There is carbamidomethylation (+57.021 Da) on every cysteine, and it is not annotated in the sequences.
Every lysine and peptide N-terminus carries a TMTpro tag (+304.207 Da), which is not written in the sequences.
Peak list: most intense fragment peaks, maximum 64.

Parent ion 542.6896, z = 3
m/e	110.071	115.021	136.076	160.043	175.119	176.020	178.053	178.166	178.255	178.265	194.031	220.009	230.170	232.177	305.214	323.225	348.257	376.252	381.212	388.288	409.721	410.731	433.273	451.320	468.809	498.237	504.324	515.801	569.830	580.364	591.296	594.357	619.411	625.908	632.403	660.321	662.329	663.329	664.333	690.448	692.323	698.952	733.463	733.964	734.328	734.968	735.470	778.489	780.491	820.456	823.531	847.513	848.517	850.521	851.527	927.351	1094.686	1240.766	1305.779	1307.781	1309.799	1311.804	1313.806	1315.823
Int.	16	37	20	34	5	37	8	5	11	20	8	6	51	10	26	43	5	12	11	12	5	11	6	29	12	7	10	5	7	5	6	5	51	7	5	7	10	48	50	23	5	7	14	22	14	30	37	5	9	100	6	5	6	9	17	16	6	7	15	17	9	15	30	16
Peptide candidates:
  AGAKAPAK | 0.90
Formula: C55[13C]21H131N13[15N]6O18 | Theoretical neutral mass: 1625.0446 Da | Error: +1.4 ppm | Explained intensity: 16% | Cleavages seen: 5 of 7 | Stretches of unproven order: A3-K4, P6-A7
Fragment annotation: 305.21 (tag ion); 348.26 (a(1)); 376.25 (b(1)); 433.27 (b(2)); 451.32 (y(1)); 468.81 (b(4)++); 504.32 (b(5)++); 619.41 (y(3)); 625.91 (y(7)++); 690.45 (y(4))

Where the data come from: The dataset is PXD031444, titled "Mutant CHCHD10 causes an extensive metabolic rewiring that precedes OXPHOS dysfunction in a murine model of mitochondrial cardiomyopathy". The sample analysed here came from Mus musculus. Protein digestion was performed with trypsin. Instrument: Orbitrap Fusion Lumos, HCD.